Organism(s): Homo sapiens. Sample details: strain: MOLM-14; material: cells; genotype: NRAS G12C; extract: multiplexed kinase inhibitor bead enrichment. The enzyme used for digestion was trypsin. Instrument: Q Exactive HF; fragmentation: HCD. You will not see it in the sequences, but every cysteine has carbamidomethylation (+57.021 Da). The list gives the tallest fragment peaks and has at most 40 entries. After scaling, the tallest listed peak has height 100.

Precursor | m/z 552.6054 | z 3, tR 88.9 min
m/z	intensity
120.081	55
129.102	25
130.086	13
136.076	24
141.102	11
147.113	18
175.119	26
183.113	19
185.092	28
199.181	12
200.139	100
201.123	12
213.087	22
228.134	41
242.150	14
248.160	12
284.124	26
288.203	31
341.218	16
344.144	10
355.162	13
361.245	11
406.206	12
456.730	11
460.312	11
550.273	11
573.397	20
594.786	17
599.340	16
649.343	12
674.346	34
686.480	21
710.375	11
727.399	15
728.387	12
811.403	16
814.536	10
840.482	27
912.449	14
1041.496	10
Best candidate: DPAALFETHGAEEIR [0.99]
Modified residues: none; Calculated monoisotopic mass: 1654.7951 Da; Mass error: -0.4 ppm; Intensity explained: 38%; Cleavages seen: 10 of 14; Source protein: Conserved oligomeric Golgi complex subunit 1 (COG1, Q8WTW3); Position in protein: 17-31; Species: Homo sapiens; Neutral mass: 1654.794 Da; Order not shown by the fragments: D1-P2, G10-E13
Peak annotations: 120.081 (imm. F), 175.119 (y1), 185.092 (a2), 213.087 (b2), 284.124 (b3), 288.203 (y2), 355.162 (b4), 406.206 (y7^2), 456.730 (y8^2), 594.786 (y10^2), 674.346 (y6), 811.403 (y7), 912.449 (y8), 1041.496 (y9)